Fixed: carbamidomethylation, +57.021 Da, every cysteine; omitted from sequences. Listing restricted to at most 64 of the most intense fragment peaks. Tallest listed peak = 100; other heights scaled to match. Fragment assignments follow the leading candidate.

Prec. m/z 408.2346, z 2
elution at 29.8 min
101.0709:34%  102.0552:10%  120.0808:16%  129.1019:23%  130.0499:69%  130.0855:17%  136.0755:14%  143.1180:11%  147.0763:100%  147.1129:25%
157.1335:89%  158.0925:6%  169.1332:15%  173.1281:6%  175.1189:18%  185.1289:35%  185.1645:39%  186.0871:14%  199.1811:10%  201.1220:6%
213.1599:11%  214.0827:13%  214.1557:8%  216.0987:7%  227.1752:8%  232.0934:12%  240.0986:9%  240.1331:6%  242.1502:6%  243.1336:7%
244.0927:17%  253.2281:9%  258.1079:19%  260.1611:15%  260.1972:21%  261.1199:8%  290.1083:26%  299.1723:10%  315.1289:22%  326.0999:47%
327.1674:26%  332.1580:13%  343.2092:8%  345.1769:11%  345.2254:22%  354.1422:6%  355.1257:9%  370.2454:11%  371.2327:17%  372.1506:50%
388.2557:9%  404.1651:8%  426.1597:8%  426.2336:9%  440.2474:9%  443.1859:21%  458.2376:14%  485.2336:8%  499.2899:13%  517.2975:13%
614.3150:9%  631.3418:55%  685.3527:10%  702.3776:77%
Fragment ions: y1 +K = 147.1129, y2 +I = 260.1972, y3 +Q = 388.2557, y4 +E = 517.2975, y5 +N = 631.3418, y6 +A = 702.3776, b2 +LA = 185.1289, b3 +N = 299.1723, y1-H2O = 129.1019, y1-NH3 = 130.0855, y3-H2O = 370.2454, y3-NH3 = 371.2327, y4-H2O = 499.2899, y5-NH3 = 614.3150, y6-NH3 = 685.3527, a2 = 157.1335, int ANE = 315.1289, int NEQ-H2O = 354.1422, int NEQ = 372.1506, int ANEQ = 443.1859, int NEQI = 485.2336, imm. Q = 101.0709, imm. E = 102.0552
Sequence: LANEQIK
Assignment confidence: very high
Lower-ranked matches: nothing close
PTMs: none
Chemical formula: C35H62N10O12
Calculated mass: 814.4549 Da
Order not shown by the fragments: none

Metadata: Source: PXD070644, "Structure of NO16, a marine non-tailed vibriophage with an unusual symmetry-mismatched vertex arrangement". The study's record names Vibrio anguillarum and Elsinorevirus NO16. Sample conditions: strain: NO16; material: purified virions; extract: S-Trap trypsin digestion; genome: MH730557. Cleavage enzyme: trypsin. The instrument was Orbitrap Exploris 240, and the fragmentation method was HCD.